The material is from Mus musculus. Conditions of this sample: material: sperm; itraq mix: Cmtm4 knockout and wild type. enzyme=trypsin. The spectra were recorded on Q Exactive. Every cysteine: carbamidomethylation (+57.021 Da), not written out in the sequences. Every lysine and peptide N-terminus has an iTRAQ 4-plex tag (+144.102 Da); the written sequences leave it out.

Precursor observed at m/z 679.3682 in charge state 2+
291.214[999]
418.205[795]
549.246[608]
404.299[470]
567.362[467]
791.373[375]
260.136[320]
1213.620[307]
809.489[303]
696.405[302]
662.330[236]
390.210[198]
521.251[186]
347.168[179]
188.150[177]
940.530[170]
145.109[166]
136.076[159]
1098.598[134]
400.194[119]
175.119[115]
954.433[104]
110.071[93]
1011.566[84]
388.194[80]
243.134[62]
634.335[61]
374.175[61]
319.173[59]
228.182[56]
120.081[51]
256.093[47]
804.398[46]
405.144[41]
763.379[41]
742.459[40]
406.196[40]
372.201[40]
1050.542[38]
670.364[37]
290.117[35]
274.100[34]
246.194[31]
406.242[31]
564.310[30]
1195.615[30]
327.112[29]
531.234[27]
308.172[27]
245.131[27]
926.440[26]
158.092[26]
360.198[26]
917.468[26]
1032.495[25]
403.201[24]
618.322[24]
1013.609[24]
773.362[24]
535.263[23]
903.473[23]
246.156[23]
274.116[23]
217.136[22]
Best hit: DSAMLEYLK, confident, 99%
Modified residues: only the fixed ones
Molecular formula: C55[13C]6H100N12[15N]2O18S
Monoisotopic mass: 1356.7203 Da
Mass error: +1.2 ppm
Backbone bonds with an ion: 8 of 8
Protein: Ezrin (Ezr, P26040)
Organism: Mus musculus
Measured neutral mass: 1356.722 Da
Residues the ladder does not order: none
Fragment annotation:
291.214[999] (y1)
418.205[795] (b3)
549.246[608] (b4)
404.299[470] (y2)
567.362[467] (y3)
791.373[375] (b6)
260.136[320] (b1)
1213.620[307] (unknown)
809.489[303] (y5)
696.405[302] (y4)
662.330[236] (b5)
390.210[198] (a3)
521.251[186] (a4)
347.168[179] (b2)
188.150[177] (unknown)
940.530[170] (y6)
145.109[166] (intact tag)
136.076[159] (Y immonium)
1098.598[134] (y8)
400.194[119] (b3-H2O)
175.119[115] (unknown)
954.433[104] (b7)
110.071[93] (unknown)
1011.566[84] (y7)
388.194[80] (unknown)
243.134[62] (internal LE)
634.335[61] (a5)
374.175[61] (internal MLE)
319.173[59] (a2)
228.182[56] (unknown)
120.081[51] (unknown)
256.093[47] (unknown)
804.398[46] (unknown)
405.144[41] (unknown)
763.379[41] (a6)
742.459[40] (unknown)
406.196[40] (internal LEY)
372.201[40] (unknown)
1050.542[38] (unknown)
670.364[37] (precursor-H2O^2+)
290.117[35] (internal SAM)
274.100[34] (unknown)
246.194[31] (unknown)
406.242[31] (unknown)
564.310[30] (unknown)
1195.615[30] (unknown)
327.112[29] (unknown)
531.234[27] (b4-H2O)
308.172[27] (unknown)
245.131[27] (internal ML)
926.440[26] (a7)
158.092[26] (unknown)
360.198[26] (unknown)
917.468[26] (unknown)
1032.495[25] (unknown)
403.201[24] (internal SAML)
618.322[24] (unknown)
1013.609[24] (unknown)
773.362[24] (b6-H2O)
535.263[23] (unknown)
903.473[23] (unknown)
246.156[23] (unknown)
274.116[23] (unknown)
217.136[22] (internal ML-CO)